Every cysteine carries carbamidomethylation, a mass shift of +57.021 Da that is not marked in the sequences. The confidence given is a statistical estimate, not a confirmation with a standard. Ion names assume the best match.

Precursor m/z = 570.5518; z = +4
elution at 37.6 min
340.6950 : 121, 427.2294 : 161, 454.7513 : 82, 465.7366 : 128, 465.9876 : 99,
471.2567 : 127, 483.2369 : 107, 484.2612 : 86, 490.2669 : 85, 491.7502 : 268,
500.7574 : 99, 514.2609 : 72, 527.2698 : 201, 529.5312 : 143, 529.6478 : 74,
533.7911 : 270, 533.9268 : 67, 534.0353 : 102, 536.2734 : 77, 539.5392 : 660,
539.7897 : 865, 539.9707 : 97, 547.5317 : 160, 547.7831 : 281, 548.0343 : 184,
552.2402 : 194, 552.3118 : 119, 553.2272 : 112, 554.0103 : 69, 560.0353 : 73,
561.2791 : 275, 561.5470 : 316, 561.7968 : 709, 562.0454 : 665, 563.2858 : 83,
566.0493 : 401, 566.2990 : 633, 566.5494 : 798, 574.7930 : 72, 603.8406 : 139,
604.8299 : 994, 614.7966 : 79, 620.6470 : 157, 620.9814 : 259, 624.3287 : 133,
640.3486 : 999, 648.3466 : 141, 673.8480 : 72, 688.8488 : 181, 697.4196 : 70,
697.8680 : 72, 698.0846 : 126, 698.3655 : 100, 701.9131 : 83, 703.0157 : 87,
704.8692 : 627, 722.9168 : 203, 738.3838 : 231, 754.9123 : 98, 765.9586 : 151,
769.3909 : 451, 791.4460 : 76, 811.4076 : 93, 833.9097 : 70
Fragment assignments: 648.35 = y6; 811.41 = y7; 484.26 = y8++; 533.79 = y9++; 604.83 = y11++; 640.35 = y12++; 427.23 = y12+++; 704.87 = y13++; 769.39 = y14++; 833.91 = y15++; 500.76 = b8++; 536.27 = b9++; 490.27 = b13+++; 491.75 = b8-H2O++; 527.27 = b9-H2O++; 563.29 = b10-NH3++; 566.05 = parent-H2O++++; 566.30 = parent-NH3++++; 566.55 = parent-NH3++++ iso1
Suggested sequence: QRKLSEEEAAAVRYPTARGF (0.90)
Mass error: -1.6 ppm | Matched intensity: 44% | Cleavages seen: 9 of 19 | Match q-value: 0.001 | Species: Chlamydomonas reinhardtii | Order taken from the database: Q1-S5, P15-F20

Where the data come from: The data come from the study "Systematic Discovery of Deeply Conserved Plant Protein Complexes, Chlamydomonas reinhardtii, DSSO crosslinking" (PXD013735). organism=Chlamydomonas reinhardtii. The sample: run type: fraction series; strain: UTEX 90; material: whole-cell native extract; treatment: DSSO crosslinking (0.5 mM, 1 hour); extract: size exclusion chromatography fraction of native extract; fraction: SEC fraction 19. Cleavage enzyme: chymotrypsin. Tandem mass spectra were obtained on Orbitrap Fusion Lumos by means of CID fragmentation.